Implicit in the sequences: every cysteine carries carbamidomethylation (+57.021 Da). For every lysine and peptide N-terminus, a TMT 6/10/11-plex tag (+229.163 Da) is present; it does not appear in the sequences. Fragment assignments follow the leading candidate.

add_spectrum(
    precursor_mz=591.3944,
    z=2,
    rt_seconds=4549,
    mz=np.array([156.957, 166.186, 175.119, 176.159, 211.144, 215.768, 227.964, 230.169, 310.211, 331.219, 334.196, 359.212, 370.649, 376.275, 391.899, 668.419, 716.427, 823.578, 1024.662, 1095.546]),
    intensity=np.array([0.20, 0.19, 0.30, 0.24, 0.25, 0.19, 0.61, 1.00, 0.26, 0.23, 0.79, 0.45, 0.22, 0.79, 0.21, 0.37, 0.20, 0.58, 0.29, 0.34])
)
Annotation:
mz,ion
175.12,y1 +R
823.58,y7
359.21,b1 +E
668.42,b4 +PLV
331.22,a1
310.21,int. PLV
230.17,whole tag
Candidate: EPLVILIR
P(correct): 90%
PTMs: only the fixed ones; Molecular formula: C53[13C]4H101N12[15N]O13; Share of listed intensity explained: 41%; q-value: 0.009

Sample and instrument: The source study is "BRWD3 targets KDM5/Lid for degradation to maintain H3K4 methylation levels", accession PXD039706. Source organism: Drosophila melanogaster. Sample conditions: material: embryos; time: 18-24 h after egg laying; extract: anti-HA immunoprecipitation; mixed conditions: BRWD3-HA IP and Oregon-R control IP, 3 replicates each. Protein cleavage by trypsin. The mass spectrometer used was Orbitrap Fusion, with HCD as the fragmentation method.